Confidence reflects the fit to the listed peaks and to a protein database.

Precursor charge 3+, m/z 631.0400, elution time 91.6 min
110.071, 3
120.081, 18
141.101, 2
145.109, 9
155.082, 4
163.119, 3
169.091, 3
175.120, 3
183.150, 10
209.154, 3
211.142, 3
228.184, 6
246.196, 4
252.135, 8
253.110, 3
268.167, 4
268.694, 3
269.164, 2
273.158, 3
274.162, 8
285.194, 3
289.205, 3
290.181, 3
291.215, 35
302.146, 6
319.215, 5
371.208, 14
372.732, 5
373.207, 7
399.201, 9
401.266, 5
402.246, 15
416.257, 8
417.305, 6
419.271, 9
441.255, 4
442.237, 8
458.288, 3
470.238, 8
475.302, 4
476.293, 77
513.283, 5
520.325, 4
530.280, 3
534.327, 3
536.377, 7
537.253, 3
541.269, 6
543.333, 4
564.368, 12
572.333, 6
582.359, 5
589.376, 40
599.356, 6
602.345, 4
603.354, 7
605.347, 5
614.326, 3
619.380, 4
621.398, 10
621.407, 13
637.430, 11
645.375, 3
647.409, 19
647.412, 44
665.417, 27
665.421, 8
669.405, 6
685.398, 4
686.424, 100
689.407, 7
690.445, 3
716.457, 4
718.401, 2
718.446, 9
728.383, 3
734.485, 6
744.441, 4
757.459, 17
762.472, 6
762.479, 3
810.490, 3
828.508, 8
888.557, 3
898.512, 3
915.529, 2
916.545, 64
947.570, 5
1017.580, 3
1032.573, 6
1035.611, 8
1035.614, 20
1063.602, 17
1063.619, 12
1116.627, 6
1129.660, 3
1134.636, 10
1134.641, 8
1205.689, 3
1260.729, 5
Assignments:
ion	m/z
y(1) +K[iTRAQ4plex]	291.215
y(2) +Q	419.271
y(3) +G	476.293
y(4) +L	589.376
y(5) +P	686.424
y(6) +A	757.459
y(7) +A	828.508
y(10) +PGF	1129.660
b(1) +[iTRAQ4plex]-K[iTRAQ4plex]	417.305
b(1)(2+)	209.154
b(2) +F	564.368
b(3) +T	665.421
b(4) +P	762.479
b(6) +PG	916.545
b(7) +F	1063.619
b(8) +A	1134.641
b(9) +A	1205.689
b(9)(2+)	603.354
y(2)-17	402.246
y(5)-17	669.405
y(11)-17(2+)	605.347
b(3)-18	647.412
b(4)-18(2+)	372.732
b(8)-18	1116.627
a(2)	536.377
a(3)	637.430
a(6)	888.557
a(7)	1035.614
internal PG	155.082
internal PL-28	183.150
internal PL	211.142
internal PPG	252.135
internal PLG	268.167
internal PPGF	399.201
internal PPGFA	470.238
immonium F	120.081
whole tag	145.109
ID: [iTRAQ4plex]-K[iTRAQ4plex]FTPPGFAAPLGQK[iTRAQ4plex] [confident]
Modifications: an iTRAQ 4-plex tag on the N-terminus, an iTRAQ 4-plex tag on K1 and an iTRAQ 4-plex tag on K14 | Chemical formula: C82[13C]9H143N20[15N]3O20 | Calculated mass: 1890.1093 Da | Bonds covered: 12 of 13 | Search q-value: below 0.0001 | Neutral mass: 1890.098 Da | Order not shown by the fragments: P5-G6

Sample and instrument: The sample comes from Acidithiobacillus ferrooxidans ATCC 53993. Conditions of this sample: strain: ATCC 53993; material: cells; itraq mix: control (114), adapted to 100 mM CdSO4 (115), 60 min shock in 75 mM CdSO4 (116). Proteins were proteolysed with trypsin. Measured on TripleTOF 5600.